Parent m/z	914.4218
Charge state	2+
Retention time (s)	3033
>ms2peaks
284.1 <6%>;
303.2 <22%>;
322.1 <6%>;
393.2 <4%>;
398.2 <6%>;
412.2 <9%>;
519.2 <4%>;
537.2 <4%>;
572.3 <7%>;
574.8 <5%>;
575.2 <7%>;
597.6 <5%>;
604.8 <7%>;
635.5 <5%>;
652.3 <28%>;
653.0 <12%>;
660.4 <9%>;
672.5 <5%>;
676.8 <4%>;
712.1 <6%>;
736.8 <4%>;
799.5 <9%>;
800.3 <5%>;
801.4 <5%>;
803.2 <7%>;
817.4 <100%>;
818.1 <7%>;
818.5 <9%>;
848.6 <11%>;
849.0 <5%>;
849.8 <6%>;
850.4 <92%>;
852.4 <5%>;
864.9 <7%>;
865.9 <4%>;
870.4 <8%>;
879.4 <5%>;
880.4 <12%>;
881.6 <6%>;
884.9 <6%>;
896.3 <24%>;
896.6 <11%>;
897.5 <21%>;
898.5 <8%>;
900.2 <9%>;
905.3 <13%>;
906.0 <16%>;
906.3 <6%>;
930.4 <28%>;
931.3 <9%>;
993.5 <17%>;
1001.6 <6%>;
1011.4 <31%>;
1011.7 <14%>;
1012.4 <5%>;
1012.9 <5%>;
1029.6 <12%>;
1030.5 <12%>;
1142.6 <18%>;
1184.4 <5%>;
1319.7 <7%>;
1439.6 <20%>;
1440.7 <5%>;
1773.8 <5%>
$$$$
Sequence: EATSC(cam)HLVIPAQEC(cam)GR
Chance of being right: 0.90
Modifications: carbamidomethylation on C5 and carbamidomethylation on C14
Formula: C74H122N24O26S2
Precursor mass error: -6.2 ppm
Share of listed intensity explained: 49%
Bond coverage: 6 of 15
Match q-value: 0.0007
Source protein: Rab GDP dissociation inhibitor (AB1Y20_003888, A0AB34J913)
Location: 365-380
Taxon: Prymnesium parvum
Precursor neutral mass: 1826.829 Da
Ions assigned: y7 817.4, y15++ 850.4, b9 1011.4, y8 930.4, y12 1439.6, y10 1142.6, b9-H2O 993.5, prec-H2O++ 905.3, b8-H2O 880.4, y9 1029.6, y8 isotope 931.3, b7 799.5, a8 870.4, b3-H2O 284.1, y12 isotope 1440.7

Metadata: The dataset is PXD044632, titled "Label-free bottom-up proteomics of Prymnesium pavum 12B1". Species sampled: Prymnesium parvum. The sample: strain: 12B1; material: lyophilized cell pellet; extract: tryptic peptides (urea/SDS lysate). Cleaved with trypsin. Instrument: Orbitrap Fusion, CID. Fragment masses are of low resolution, good to about 0.5 m/z.